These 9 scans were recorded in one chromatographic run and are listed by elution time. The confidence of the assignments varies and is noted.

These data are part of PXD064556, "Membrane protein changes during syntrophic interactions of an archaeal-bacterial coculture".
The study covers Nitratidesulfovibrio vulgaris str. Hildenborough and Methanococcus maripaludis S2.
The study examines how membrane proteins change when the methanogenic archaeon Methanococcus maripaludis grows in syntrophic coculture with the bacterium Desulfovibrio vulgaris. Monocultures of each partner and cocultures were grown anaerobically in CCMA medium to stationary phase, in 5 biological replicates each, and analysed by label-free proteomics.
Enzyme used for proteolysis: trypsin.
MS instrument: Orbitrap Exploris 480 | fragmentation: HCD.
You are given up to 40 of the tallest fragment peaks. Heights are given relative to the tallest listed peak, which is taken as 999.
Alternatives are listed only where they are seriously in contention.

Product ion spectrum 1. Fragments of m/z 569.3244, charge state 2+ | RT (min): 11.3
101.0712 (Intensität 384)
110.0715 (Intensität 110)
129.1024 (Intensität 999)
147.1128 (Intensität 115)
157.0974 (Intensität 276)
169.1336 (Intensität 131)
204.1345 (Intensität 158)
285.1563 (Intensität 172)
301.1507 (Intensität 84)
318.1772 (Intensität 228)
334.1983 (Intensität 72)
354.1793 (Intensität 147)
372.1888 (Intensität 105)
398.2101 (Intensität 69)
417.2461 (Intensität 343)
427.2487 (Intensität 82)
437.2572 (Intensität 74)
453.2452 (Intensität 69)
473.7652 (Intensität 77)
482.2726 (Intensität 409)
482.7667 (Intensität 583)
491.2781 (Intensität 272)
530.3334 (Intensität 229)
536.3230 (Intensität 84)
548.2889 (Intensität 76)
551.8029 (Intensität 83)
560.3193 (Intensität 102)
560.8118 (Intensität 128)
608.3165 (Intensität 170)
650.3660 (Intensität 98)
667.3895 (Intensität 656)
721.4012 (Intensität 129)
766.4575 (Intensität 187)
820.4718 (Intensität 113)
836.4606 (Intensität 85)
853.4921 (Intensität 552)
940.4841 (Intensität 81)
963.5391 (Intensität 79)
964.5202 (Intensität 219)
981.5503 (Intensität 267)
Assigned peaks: 147.1128 y1 +K, 204.1345 y2 +G, 318.1772 y3 +N, 417.2461 y4 +V, 530.3334 y5 +I, 667.3895 y6 +H, 334.1983 y6++, 766.4575 y7 +V, 853.4921 y8 +S, 427.2487 y8++, 981.5503 y9 +Q, 491.2781 y9++, 157.0974 b2 +GV, 285.1563 b3 +Q, 372.1888 b4 +S, 608.3165 b6 +VH, 721.4012 b7 +I, 820.4718 b8 +V, 301.1507 y3-NH3, 650.3660 y6-NH3, 836.4606 y8-NH3, 963.5391 y9-H2O, 964.5202 y9-NH3, 482.2726 y9-H2O++, 482.7667 y9-NH3++, 354.1793 b4-H2O, 453.2452 b5-H2O, 129.1024 a2, 560.3193 precursor-H2O++, 560.8118 precursor-NH3++, 101.0712 imm(Q), 110.0715 imm(H)
Peptide call: GVQSVHIVNGK
ID confidence: very high, 99%

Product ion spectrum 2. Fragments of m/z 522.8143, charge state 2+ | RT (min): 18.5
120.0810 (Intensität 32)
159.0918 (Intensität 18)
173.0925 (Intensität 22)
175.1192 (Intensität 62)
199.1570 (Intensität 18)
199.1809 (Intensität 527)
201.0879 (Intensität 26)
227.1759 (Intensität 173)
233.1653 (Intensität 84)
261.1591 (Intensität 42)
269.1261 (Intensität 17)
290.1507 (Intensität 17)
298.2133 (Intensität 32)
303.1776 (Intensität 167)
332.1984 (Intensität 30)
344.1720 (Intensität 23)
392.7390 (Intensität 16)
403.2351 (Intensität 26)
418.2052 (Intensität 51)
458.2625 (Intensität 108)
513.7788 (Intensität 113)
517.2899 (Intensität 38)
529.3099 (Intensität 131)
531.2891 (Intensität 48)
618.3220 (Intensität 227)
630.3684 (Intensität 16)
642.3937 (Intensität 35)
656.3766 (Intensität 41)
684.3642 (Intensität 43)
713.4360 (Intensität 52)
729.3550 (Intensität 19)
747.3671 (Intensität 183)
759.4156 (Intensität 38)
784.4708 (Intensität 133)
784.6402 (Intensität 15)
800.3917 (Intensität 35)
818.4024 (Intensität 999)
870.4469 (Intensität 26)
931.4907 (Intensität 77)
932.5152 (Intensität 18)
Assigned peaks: 529.3099 y4, 642.3937 y5 +I, 713.4360 y6 +A, 784.4708 y7 +A, 392.7390 y7++, 261.1591 b2 +LF, 332.1984 b3 +A, 403.2351 b4 +A, 233.1653 a2, 120.0810 imm(F)
Peptide call: LFAAIPERK
ID confidence: very high, 99%
Probable second peptide in the scan: LIAESIDGAR (2+), giving 175.1192 y1, 227.1759 b2, 298.2133 b3, 303.1776 y3, 418.2052 y4, 531.2891 y5, 618.3220 y6, 747.3671 y7, 818.4024 y8, 931.4907 y9

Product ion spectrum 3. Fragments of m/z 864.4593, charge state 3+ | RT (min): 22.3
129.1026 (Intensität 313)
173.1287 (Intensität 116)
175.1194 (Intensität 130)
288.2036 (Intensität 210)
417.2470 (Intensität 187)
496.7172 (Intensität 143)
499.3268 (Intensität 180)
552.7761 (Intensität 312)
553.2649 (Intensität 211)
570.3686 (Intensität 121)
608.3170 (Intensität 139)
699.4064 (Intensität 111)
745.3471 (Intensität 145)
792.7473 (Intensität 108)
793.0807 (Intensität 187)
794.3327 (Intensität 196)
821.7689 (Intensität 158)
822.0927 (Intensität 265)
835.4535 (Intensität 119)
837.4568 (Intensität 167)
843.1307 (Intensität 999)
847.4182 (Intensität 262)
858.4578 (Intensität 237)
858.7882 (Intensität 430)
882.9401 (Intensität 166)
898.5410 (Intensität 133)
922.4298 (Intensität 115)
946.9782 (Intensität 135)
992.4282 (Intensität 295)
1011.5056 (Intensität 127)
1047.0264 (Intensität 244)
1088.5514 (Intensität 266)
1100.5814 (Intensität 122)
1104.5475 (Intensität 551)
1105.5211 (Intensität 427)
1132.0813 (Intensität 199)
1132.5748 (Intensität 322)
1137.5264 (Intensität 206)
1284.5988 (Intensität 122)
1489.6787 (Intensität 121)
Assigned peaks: 175.1194 y1 +R, 288.2036 y2 +L, 417.2470 y3 +E, 794.3327 y6 +DM[Oxidation]D, 922.4298 y7 +K, 1137.5264 y9 +SQ, 1284.5988 y10 +F, 847.4182 y14++, 882.9401 y15++ +A, 946.9782 y16++ +K, 1011.5056 y17++ +E, 1047.0264 y18++ +A, 1132.0813 y20++ +GL, 792.7473 y21+++ +I, 499.3268 b5, 570.3686 b6 +A, 699.4064 b7 +E, 898.5410 b9 +KA, 843.1307 precursor-CH4SO+++, 858.4578 precursor-H2O+++, 858.7882 precursor-NH3+++, 793.0807 y21+++ isotope, 1132.5748 y20++ isotope
Peptide call: KSIGLAEKAPIAQFSQKDM[Oxidation]DELR
ID confidence: low, 50%
Could also be: KSIGLAEKAPIAQFSQKDM[Oxidation]DEIR - low, 50%
Leucine and isoleucine cannot be told apart here.

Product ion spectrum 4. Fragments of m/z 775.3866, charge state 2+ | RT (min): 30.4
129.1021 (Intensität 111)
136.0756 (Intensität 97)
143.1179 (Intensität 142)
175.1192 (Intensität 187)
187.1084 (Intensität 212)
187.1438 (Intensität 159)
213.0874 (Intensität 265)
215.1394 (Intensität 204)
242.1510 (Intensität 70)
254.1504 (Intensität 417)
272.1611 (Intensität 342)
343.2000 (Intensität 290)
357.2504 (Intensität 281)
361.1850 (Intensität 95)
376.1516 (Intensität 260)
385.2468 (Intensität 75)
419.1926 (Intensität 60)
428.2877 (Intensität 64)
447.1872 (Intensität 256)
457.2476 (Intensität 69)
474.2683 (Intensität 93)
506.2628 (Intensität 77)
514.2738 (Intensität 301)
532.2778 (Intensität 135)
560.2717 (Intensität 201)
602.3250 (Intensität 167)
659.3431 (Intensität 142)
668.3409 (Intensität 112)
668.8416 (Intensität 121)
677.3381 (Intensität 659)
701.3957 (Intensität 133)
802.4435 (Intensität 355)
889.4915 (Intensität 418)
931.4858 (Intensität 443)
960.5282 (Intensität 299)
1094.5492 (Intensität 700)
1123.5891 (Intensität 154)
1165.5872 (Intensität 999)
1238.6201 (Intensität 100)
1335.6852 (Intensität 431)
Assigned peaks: 175.1192 y1 +R, 514.2738 y5, 677.3381 y6 +Y, 889.4915 y8 +LV, 960.5282 y9 +A, 1123.5891 y10 +Y, 1238.6201 y11 +D, 668.3409 y12++ +P, 187.1084 a2, 376.1516 internal PDY, 447.1872 internal PDYA, 560.2717 internal PDYAL, 659.3431 internal PDYALV, 136.0756 imm(Y), 668.8416 y12++ isotope
Peptide call: DVPDYALVYGNPAR
ID confidence: very high, 99%
Probable second peptide in the scan: ITGIAYETVQLADR (2+), giving 215.1394 b2, 272.1611 b3, 361.1850 y3, 385.2468 b4, 474.2683 y4, 602.3250 y5, 701.3957 y6, 802.4435 y7, 931.4858 y8, 1094.5492 y9, 1165.5872 y10, 1335.6852 y12

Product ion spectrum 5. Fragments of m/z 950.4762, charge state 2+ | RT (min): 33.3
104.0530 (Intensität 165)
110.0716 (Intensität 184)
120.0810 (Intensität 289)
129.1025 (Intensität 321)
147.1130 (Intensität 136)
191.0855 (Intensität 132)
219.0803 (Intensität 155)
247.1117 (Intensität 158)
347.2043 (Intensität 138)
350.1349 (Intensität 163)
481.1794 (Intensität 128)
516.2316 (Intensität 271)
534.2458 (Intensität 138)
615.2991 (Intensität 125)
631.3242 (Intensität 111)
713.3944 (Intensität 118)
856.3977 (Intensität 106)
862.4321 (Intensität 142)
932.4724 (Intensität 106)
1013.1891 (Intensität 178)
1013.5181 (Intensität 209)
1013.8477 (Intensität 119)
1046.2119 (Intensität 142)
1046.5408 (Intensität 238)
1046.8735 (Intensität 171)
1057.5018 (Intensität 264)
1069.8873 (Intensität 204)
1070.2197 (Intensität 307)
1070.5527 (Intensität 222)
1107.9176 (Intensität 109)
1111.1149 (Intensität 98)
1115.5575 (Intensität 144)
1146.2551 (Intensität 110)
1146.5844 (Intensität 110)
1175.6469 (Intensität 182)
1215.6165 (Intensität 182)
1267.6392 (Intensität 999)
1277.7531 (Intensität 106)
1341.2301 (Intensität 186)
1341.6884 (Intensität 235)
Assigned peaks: 1057.5018 y9, 1267.6392 y11 +PL, 247.1117 b2 +VM[Oxidation], 534.2458 b4 +WT, 516.2316 b4-H2O, 615.2991 b5-H2O, 104.0530 imm(M), 110.0716 imm(H), 120.0810 imm(F)
Peptide call: VM[Oxidation]WTVPLPGQMGFHQR
ID confidence: high, 90%

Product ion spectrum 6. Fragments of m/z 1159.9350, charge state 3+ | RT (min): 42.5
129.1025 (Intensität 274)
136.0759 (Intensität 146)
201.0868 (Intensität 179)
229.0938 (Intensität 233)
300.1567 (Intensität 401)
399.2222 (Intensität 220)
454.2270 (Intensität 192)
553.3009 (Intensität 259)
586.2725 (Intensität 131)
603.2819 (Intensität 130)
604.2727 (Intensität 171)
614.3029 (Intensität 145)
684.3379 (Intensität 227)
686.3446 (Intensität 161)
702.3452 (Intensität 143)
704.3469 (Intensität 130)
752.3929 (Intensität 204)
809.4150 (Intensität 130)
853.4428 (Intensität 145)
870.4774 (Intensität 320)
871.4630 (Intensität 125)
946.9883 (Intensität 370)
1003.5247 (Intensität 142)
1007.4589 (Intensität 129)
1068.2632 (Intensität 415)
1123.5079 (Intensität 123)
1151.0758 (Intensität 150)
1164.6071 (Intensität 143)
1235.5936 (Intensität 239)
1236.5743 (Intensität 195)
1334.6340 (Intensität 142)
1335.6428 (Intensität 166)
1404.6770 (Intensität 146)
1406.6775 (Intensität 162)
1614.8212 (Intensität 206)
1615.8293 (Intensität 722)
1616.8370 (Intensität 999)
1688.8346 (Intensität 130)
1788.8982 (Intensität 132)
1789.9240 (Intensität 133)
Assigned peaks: 752.3929 y6, 853.4428 y7 +T, 946.9883 y18++, 1003.5247 y19++ +I, 229.0938 b2 +NN, 604.2727 b5 +IDF, 129.1025 y1-H2O, 1616.8370 y31-NH3++
Peptide call: NNIDFLIENGVSGVIPVGTTGESPTLTPLEHEK
ID confidence: low, 60%
Probable second peptide in the scan: EAVVMTAPIAVLDSEASLDAADK (2+), giving 201.0868 b2, 300.1567 b3, 399.2222 b4, 702.3452 b7, 1404.6770 y14, 1614.8212 y16

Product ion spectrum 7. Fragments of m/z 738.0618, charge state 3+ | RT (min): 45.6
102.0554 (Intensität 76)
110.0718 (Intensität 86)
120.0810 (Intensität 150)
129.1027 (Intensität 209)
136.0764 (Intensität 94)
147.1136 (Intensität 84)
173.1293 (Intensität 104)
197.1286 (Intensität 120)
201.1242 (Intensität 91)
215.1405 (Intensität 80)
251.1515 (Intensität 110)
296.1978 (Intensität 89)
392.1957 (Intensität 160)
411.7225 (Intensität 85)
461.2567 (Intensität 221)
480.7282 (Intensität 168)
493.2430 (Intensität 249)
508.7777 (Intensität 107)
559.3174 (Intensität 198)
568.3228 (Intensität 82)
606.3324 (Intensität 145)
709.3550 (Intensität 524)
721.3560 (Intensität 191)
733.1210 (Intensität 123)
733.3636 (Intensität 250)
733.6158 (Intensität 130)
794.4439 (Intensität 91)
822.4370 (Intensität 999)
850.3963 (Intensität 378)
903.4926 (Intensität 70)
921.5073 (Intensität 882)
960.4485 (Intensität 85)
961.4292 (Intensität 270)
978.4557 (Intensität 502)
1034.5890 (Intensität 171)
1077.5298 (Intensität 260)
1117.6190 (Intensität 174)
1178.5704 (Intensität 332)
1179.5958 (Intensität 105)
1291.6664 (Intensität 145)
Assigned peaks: 147.1136 y1 +K, 392.1957 y3 +NM, 493.2430 y4 +T, 606.3324 y5 +I, 721.3560 y6 +D, 850.3963 y7 +E, 978.4557 y8 +Q, 1077.5298 y9 +V, 1178.5704 y10 +T, 1291.6664 y11 +L, 251.1515 b2 +HL, 709.3550 b6, 822.4370 b7 +L, 411.7225 b7++, 921.5073 b8 +V, 461.2567 b8++, 1034.5890 b9 +L, 568.3228 b10++ +T, 129.1027 y1-H2O, 960.4485 y8-H2O, 961.4292 y8-NH3, 480.7282 y8-H2O++, 903.4926 b8-H2O, 1117.6190 b10-H2O, 559.3174 b10-H2O++, 794.4439 a7, 173.1293 internal TV-CO, 197.1286 internal LT-H2O, 201.1242 internal TV, 215.1405 internal LT, 102.0554 imm(E), 110.0718 imm(H)
Peptide call: HLIETDLVLTVQEDITNMK
ID confidence: very high, 99%

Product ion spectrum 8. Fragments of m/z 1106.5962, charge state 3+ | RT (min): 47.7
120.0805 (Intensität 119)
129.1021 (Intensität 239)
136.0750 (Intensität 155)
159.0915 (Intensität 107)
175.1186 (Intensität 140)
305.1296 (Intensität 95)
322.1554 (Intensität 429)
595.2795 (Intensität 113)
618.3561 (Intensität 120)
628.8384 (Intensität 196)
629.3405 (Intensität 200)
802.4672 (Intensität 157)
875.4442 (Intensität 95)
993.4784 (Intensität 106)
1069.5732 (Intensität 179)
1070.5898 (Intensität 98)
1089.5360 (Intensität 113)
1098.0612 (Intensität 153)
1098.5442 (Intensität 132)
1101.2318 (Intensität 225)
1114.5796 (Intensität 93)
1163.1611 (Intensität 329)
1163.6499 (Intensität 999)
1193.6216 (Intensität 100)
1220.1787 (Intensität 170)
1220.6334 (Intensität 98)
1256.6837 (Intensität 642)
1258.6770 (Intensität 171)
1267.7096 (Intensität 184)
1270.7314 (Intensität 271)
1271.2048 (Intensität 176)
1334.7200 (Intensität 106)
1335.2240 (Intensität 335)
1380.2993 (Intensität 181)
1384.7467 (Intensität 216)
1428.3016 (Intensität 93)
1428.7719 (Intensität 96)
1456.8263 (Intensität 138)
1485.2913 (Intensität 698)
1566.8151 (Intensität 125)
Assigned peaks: 175.1186 y1 +R, 618.3561 y5, 802.4672 y7 +AI, 1256.6837 y11, 628.8384 y11++, 1163.1611 y20++, 1334.7200 y23++ +ETL, 993.4784 b9, 322.1554 a2, 120.0805 imm(F), 136.0750 imm(Y), 159.0915 imm(W), 629.3405 y11++ isotope
Peptide call: WYGGSVETLPLLEKNNFLPELDAISKEVR
ID confidence: low, 60%

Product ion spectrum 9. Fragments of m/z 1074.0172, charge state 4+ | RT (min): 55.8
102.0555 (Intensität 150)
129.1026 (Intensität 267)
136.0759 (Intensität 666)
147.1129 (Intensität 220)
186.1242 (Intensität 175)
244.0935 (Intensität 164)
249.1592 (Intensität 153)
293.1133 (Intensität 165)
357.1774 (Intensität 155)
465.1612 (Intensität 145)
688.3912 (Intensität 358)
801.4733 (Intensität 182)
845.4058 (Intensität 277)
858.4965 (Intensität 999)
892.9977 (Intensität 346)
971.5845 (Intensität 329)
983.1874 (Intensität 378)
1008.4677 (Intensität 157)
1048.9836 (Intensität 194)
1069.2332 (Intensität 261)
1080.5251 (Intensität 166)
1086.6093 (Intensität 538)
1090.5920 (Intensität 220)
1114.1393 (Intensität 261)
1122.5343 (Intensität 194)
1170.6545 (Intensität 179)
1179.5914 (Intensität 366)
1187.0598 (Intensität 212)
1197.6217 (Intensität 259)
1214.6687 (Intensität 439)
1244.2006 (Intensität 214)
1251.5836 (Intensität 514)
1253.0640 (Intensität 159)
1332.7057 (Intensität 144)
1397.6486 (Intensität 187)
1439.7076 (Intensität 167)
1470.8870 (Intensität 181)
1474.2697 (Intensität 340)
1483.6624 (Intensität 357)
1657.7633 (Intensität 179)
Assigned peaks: 147.1129 y1 +K, 688.3912 y6, 801.4733 y7 +I, 858.4965 y8 +G, 971.5845 y9 +I, 1086.6093 y10 +D, 1214.6687 y11 +Q, 1080.5251 b11, 1179.5914 b12 +V, 1397.6486 b14 +SM, 1657.7633 b16 +EM, 1048.9836 b20++, 1122.5343 b21++ +F, 1187.0598 b22++ +E, 1251.5836 b23++ +E, 1483.6624 b27++, 129.1026 y1-H2O, 1197.6217 y11-NH3, 1439.7076 y25-H2O++, 244.0935 internal QD, 293.1133 internal EY, 357.1774 internal DIQ, 465.1612 internal YEGD, 102.0555 imm(E), 136.0759 imm(Y)
Peptide call: ASAMDPSHVALVSMEMPKDVFEEYEGDIQDIGIDLEALK
ID confidence: high, 90%